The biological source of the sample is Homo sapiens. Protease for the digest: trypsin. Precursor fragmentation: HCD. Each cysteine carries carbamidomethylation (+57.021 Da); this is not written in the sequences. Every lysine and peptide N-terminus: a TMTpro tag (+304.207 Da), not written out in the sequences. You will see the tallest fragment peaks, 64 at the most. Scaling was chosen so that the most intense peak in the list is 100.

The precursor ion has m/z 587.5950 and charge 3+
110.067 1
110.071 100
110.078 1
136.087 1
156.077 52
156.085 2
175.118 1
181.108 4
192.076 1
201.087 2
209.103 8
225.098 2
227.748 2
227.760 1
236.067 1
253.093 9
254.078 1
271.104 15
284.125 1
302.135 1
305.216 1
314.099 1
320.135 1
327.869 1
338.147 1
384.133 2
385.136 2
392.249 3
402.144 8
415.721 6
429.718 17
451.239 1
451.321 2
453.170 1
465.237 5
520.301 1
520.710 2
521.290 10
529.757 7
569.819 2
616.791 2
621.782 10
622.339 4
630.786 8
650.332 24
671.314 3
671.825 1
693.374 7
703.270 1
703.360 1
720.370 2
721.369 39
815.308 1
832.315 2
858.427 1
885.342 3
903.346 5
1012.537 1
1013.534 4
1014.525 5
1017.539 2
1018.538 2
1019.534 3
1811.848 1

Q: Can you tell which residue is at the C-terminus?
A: Histidine [H].

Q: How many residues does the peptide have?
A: The peptide has 13 residues.

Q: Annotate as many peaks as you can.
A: 110.071 -> Imm-H, 156.077 -> y1, 181.108 -> AH-CO internal, 201.087 -> EA internal, 209.103 -> AH internal, 253.093 -> y2-H2O, 271.104 -> y2, 284.125 -> DSV-H2O internal, 302.135 -> DSV internal, 305.216 -> tag ion, 320.135 -> EAH-H2O internal, 338.147 -> EAH internal, 384.133 -> y3-H2O, 392.249 -> b1, 402.144 -> y3, 429.718 -> b5²⁺, 453.170 -> HAED internal, 465.237 -> b6²⁺, 520.710 -> y9²⁺, 521.290 -> b2, 529.757 -> b7²⁺, 621.782 -> b9-H2O²⁺, 622.339 -> a3, 630.786 -> b9²⁺, 650.332 -> b3, 671.314 -> b10-H2O²⁺, 693.374 -> a4, 703.270 -> y6, 703.360 -> b4-H2O, 721.369 -> b4, 832.315 -> y7, 858.427 -> b5, 885.342 -> y8-H2O, 903.346 -> y8

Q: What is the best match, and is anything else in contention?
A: SEEAHAEDSVMDH [confident, 99%]